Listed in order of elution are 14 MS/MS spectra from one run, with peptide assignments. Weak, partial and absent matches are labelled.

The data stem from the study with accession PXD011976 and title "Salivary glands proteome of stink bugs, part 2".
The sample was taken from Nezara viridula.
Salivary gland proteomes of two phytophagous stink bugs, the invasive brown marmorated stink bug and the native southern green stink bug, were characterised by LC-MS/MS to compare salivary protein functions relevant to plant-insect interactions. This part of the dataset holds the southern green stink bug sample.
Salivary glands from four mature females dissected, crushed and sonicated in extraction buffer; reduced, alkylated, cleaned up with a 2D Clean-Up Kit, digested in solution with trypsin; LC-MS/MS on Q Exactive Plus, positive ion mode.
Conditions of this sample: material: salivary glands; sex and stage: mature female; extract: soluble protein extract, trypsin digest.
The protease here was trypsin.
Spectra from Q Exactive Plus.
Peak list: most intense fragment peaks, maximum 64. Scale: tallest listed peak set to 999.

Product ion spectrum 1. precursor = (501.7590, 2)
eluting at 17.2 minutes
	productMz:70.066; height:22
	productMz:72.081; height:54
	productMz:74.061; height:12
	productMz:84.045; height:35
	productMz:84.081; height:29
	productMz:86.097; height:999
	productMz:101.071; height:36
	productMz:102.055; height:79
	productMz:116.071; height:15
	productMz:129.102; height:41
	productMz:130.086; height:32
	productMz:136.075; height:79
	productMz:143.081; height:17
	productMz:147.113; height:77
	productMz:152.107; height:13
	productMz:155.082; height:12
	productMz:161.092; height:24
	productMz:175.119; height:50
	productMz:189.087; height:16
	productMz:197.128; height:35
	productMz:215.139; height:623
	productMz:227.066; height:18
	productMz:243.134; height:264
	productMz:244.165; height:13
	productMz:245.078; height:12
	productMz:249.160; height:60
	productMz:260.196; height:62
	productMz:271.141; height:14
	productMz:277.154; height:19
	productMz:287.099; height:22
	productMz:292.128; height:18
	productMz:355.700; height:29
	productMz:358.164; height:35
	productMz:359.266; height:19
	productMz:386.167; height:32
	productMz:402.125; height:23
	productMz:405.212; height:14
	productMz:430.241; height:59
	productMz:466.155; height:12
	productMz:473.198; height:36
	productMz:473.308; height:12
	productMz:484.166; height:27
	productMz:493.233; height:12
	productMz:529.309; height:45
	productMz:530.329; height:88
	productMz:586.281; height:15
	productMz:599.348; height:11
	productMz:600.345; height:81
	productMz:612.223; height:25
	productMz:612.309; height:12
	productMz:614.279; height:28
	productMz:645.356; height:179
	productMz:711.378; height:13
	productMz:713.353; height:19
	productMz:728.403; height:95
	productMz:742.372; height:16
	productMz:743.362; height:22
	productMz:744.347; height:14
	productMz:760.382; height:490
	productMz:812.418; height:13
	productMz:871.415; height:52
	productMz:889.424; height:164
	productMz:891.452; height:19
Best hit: LEDEDLLR
Reliability: 60%
Close rivals: anything else, probability 40%
Marked peaks: 86.10 [imm. L/I], 215.14 [a2], 760.38 [y6], 243.13 [b2], 645.36 [y5], 889.42 [y7], 102.06 [imm. E], 871.42 [y7-H2O], 175.12 [y1], 358.16 [b3], 84.05 [imm. E-H2O], 743.36 [y6-NH3], 227.07 [ED-H2O internal], 742.37 [y6-H2O], 245.08 [ED internal]

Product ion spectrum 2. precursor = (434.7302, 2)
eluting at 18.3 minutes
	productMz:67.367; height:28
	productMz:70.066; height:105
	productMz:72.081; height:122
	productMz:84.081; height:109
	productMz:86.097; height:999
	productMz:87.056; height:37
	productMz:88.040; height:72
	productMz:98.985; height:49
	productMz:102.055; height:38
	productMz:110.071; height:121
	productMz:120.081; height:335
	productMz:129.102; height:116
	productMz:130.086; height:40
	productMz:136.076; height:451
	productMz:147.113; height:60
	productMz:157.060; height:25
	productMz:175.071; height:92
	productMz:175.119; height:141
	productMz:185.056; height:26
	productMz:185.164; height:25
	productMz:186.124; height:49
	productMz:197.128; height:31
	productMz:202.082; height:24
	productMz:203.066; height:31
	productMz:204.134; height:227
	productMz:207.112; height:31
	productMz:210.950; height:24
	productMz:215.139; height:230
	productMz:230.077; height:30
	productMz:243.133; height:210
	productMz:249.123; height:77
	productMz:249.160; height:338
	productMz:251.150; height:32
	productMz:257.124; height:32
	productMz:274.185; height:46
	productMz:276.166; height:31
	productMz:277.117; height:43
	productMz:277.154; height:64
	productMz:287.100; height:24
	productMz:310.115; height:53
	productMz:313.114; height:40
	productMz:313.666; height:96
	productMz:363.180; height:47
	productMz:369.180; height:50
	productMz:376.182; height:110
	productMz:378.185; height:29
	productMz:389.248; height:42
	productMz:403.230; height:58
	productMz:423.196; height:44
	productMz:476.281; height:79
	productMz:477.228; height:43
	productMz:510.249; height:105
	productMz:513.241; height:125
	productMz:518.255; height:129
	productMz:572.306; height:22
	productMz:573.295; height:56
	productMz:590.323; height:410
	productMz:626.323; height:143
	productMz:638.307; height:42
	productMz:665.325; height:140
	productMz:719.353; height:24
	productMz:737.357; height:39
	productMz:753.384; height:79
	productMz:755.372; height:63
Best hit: EIIHNDK
Reliability: 25%
Close rivals: IEIHNDK, probability 15%; anything else, probability 60%
The order of two neighbouring residues is in doubt.
Marked peaks (top candidate): 86.10 [imm. L/I], 215.14 [a2], 243.13 [b2], 626.32 [y5], 513.24 [y4], 110.07 [imm. H], 129.10 [y1-H2O], 376.18 [y3], 84.08 [imm. K-NH3], 313.67 [y5++], 88.04 [imm. D], 147.11 [y1], 130.09 [y1-NH3], 102.06 [a1], 87.06 [imm. N], 257.12 [y4++]

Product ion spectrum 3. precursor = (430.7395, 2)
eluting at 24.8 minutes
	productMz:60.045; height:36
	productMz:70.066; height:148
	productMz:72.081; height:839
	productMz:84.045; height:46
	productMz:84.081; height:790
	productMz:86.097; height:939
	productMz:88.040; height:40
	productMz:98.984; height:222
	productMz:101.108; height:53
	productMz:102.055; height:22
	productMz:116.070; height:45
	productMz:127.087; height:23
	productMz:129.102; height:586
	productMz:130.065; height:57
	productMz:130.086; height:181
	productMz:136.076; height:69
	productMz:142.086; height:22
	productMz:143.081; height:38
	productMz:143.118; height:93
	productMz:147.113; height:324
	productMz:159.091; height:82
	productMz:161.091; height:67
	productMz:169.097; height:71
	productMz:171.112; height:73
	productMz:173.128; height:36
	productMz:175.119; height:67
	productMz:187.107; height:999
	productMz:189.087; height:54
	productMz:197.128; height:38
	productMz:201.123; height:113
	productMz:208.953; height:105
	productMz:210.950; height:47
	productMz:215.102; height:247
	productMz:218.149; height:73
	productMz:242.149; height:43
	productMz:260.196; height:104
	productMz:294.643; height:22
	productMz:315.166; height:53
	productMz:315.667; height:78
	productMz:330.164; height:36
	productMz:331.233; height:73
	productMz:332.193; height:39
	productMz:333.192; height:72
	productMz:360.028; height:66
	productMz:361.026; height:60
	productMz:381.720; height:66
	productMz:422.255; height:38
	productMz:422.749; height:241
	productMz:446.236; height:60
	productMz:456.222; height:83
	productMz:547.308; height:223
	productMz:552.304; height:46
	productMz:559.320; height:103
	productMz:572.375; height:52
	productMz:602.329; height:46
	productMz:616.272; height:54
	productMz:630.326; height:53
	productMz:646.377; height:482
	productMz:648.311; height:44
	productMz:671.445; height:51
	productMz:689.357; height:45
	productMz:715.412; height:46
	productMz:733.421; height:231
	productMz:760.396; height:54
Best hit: DVVSELAK
Reliability: 80%
Close rivals: anything else, probability 20%
Marked peaks: 187.11 [a2], 86.10 [imm. L/I], 72.08 [imm. V], 84.08 [imm. K-NH3], 129.10 [y1-H2O], 646.38 [y6], 147.11 [y1], 215.10 [b2], 547.31 [y5], 130.09 [y1-NH3], 201.12 [y2-NH3], 218.15 [y2], 331.23 [y3], 101.11 [imm. K], 84.05 [imm. E-H2O], 88.04 [a1], 330.16 [SEL internal], 60.05 [imm. S], 102.06 [imm. E]

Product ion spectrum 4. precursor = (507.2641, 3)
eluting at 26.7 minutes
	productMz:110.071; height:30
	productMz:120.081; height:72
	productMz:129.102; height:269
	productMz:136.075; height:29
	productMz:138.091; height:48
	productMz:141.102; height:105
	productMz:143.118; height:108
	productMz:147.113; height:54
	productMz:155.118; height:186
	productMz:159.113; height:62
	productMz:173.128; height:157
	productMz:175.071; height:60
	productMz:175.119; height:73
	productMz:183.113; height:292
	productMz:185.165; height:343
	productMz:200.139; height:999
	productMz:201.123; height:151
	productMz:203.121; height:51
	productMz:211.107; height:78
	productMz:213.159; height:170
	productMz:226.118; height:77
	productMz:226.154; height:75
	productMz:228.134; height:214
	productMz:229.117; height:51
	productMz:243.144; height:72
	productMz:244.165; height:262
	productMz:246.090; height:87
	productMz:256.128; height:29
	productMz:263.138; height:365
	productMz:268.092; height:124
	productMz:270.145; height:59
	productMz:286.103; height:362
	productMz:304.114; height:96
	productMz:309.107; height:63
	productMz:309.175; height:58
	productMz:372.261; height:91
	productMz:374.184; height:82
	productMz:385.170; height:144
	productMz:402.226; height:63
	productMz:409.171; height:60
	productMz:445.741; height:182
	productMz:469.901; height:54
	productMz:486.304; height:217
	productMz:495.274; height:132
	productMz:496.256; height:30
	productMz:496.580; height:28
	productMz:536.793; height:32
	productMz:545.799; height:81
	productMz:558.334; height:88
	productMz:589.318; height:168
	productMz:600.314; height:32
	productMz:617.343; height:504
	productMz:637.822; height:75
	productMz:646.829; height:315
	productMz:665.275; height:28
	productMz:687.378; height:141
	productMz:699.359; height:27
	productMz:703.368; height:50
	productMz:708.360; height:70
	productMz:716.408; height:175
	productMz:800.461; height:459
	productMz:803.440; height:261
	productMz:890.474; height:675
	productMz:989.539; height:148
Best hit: NLDSTVSSVMNKPK
Reliability: 90%
Close rivals: none found
Error: -0.5 ppm
Marked peaks: 200.14 [a2], 890.47 [y8], 617.34 [y5], 286.10 [DST-H2O internal], 646.83 [y12++], 183.11 [TV-H2O internal], 129.10 [y1-H2O], 244.17 [y2], 803.44 [y7], 486.30 [y4], 228.13 [b2], 445.74 [y8++], 716.41 [y6], 589.32 [y11++], 173.13 [TV-CO internal], 201.12 [TV internal], 989.54 [y9], 495.27 [y9++], 304.11 [DST internal], 372.26 [y3], 246.09 [MN internal], 374.18 [MNK internal], 545.80 [y10++], 211.11 [b2-NH3], 637.82 [y12-H2O++], 226.15 [y2-H2O], 243.14 [NK internal], 402.23 [y7++], 175.07 [SS internal], 309.18 [y5++], 147.11 [y1], 229.12 [LD internal], 703.37 [y13++], 600.31 [y5-NH3], 536.79 [y10-H2O++]

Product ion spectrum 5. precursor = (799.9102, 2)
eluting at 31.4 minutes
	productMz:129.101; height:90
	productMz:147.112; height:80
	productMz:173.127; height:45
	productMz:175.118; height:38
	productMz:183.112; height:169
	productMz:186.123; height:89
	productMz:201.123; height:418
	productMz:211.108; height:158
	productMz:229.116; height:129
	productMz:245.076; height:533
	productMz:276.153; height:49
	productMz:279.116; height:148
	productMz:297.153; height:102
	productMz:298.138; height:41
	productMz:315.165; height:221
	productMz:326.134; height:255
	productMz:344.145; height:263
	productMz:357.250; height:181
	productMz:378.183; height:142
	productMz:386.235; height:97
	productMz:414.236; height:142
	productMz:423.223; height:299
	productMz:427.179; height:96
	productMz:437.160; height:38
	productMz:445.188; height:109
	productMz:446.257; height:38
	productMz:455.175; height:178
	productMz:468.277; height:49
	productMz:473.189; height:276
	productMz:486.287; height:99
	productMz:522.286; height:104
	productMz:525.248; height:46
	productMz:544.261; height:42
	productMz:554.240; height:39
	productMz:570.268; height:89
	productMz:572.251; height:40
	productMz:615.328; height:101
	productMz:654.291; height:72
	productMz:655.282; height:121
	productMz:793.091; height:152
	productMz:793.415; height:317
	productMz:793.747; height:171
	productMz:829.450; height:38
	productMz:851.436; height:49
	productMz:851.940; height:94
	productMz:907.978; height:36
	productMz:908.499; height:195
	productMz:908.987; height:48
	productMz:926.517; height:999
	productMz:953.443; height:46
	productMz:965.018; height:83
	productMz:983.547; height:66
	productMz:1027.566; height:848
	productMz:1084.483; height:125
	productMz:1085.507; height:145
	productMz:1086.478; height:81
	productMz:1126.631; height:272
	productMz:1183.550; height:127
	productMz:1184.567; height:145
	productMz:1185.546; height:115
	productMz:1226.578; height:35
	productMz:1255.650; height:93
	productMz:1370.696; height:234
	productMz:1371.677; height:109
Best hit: not identified

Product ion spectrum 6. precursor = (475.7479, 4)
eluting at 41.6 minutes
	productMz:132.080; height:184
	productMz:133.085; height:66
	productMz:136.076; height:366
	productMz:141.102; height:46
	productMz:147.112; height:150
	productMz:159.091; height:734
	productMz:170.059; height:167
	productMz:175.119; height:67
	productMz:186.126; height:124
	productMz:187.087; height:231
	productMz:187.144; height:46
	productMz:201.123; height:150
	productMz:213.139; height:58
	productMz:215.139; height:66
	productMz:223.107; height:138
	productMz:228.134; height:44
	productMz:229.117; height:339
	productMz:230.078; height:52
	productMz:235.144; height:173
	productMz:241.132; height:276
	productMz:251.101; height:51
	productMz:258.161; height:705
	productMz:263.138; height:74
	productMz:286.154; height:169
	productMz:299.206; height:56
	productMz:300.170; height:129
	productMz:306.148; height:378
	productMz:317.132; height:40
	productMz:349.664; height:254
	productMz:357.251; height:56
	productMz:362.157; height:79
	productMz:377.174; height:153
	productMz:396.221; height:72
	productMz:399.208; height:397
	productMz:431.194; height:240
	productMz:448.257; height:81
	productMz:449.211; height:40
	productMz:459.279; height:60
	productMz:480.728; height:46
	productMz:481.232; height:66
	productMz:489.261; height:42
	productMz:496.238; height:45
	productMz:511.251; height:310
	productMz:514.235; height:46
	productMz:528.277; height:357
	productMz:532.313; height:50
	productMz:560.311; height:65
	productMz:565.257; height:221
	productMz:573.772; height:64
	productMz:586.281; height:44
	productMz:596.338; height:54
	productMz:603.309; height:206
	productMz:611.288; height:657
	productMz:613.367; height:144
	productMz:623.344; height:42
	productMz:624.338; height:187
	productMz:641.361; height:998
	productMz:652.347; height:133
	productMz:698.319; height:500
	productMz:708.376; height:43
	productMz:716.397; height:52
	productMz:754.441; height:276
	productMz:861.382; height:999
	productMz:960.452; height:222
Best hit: not identified

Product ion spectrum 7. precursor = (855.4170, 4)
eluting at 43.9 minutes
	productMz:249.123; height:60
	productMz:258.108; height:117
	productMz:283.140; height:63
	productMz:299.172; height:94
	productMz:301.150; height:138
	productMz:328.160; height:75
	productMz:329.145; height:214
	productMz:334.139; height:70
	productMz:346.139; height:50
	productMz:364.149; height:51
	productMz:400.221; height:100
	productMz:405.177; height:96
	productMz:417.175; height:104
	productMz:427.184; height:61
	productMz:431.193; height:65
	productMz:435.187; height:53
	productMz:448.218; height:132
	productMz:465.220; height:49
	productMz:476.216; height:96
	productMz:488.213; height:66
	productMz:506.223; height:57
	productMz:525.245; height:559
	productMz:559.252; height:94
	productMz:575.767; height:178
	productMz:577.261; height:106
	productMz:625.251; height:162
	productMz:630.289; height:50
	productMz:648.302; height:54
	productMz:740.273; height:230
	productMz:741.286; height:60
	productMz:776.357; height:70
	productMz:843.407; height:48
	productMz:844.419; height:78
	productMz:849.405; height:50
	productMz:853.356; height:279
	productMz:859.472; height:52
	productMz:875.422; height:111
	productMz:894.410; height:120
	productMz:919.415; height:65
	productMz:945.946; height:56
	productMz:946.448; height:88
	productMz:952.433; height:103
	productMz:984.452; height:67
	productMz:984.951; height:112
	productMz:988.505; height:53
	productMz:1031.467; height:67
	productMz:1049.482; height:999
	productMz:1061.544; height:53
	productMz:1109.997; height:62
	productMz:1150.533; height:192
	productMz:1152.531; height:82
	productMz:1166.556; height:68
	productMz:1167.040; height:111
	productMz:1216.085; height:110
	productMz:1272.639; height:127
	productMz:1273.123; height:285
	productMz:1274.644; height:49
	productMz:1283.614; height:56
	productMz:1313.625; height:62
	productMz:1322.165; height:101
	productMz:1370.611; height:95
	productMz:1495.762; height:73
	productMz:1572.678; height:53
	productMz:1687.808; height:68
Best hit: no peptide assigned

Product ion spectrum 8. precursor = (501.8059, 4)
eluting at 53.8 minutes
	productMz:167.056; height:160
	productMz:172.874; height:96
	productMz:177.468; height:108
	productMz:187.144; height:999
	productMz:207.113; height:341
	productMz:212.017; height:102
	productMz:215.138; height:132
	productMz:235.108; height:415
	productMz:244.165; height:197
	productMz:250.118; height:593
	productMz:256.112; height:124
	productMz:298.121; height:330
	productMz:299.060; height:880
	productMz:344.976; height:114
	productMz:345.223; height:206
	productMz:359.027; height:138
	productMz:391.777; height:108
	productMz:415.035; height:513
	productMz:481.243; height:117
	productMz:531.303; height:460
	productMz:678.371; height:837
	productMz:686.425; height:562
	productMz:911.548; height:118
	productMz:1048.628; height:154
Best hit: TLAYAIPILHALQNIKPK
Reliability: 60%
Close rivals: anything else, probability 40%
Marked peaks: 187.14 [a2], 686.43 [y12++], 244.17 [y2], 1048.63 [y9], 215.14 [b2]

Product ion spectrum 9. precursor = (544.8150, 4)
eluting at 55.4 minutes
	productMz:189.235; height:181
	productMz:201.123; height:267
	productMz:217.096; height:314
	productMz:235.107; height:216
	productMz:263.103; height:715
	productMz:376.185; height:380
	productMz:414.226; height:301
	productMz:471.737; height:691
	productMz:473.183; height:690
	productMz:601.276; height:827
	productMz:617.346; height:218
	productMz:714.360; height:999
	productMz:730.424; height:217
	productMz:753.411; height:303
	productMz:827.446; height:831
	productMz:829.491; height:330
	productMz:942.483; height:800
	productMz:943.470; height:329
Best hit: DIDKAPLVDGPLIVLIHGYK
Reliability: 60%
Close rivals: anything else, probability 40%
Marked peaks: 829.49 [y7], 753.41 [b7], 201.12 [a2], 617.35 [y5], 730.42 [y6]

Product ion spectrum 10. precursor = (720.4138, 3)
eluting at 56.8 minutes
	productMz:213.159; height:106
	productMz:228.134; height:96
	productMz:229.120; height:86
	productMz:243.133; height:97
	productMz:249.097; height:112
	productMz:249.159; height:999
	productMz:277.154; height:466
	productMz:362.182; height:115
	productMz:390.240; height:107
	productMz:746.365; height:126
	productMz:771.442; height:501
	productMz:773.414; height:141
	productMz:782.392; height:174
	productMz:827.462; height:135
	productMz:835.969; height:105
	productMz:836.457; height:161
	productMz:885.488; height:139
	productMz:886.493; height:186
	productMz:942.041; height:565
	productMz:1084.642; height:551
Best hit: YIIVEPTMKPLVLC(cam)ELLK
Reliability: 90%
Close rivals: none found
Error: +2.3 ppm
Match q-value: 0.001
Marked peaks: 249.16 [a2], 942.04 [y16++], 1084.64 [y9], 771.44 [y13++], 277.15 [b2], 885.49 [y15++], 827.46 [y14-NH3++], 390.24 [b3], 213.16 [IV internal], 835.97 [y14++], 243.13 [EL internal], 229.12 [VE internal]

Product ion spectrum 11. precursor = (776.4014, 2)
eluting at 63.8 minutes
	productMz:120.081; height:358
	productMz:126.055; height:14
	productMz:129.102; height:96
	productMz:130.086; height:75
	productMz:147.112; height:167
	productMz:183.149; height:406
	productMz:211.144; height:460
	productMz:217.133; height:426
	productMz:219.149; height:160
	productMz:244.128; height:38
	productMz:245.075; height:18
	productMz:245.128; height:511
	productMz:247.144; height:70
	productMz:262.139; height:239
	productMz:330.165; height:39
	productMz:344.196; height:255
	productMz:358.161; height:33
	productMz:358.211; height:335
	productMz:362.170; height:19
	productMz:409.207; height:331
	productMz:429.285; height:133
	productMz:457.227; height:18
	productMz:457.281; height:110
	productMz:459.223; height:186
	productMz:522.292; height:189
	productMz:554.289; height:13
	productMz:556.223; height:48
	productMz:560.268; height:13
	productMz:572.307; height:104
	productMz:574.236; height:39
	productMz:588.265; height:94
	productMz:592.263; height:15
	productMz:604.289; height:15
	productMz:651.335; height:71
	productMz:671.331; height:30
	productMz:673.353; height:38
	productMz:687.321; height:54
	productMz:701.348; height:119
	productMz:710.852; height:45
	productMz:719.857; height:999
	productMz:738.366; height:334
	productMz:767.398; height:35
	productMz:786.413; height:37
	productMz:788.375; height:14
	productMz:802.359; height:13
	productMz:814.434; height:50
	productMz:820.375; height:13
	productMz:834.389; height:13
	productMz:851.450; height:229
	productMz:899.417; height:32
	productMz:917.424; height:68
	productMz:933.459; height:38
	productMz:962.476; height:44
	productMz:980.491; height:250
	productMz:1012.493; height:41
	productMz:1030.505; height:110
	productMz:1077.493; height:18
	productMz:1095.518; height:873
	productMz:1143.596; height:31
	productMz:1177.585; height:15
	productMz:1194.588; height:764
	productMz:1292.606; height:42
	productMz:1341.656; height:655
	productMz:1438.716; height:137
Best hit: LESNKEGTRWFGK
Reliability: 40%
Close rivals: anything else, probability 60%
Marked peaks: 719.86 [y12++], 120.08 [imm. F], 980.49 [y8], 851.45 [y7], 459.22 [ESNK internal], 147.11 [y1], 1438.72 [y12], 701.35 [b6], 572.31 [b5], 129.10 [y1-H2O], 130.09 [y1-NH3], 710.85 [y12-H2O++], 962.48 [y8-H2O], 330.17 [b3], 673.35 [a6], 767.40 [precursor-H2O++], 554.29 [b5-H2O]

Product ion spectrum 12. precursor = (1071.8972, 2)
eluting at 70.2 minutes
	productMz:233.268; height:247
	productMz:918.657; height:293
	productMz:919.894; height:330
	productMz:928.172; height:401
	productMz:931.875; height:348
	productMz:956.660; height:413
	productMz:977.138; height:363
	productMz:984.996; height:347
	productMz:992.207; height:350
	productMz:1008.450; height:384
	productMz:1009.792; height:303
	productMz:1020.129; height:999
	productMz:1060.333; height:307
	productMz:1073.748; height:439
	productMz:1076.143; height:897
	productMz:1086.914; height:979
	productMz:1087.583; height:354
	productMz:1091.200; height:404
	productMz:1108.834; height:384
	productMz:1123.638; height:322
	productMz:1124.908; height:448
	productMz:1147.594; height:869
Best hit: no peptide assigned

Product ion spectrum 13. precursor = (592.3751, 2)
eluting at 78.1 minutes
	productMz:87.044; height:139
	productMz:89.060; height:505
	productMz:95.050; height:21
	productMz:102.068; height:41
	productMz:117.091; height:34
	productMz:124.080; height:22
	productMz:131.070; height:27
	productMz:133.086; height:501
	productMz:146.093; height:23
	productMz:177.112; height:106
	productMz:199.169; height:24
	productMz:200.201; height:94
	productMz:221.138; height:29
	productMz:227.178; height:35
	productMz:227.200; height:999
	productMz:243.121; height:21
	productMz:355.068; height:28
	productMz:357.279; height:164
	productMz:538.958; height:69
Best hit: no confident match

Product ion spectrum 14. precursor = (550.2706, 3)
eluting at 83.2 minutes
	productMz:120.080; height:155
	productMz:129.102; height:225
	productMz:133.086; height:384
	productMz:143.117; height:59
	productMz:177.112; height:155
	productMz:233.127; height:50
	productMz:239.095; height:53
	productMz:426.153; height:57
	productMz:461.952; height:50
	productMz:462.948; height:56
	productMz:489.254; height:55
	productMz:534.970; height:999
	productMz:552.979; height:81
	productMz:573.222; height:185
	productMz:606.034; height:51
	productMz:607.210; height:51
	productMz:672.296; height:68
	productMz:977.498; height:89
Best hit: unidentified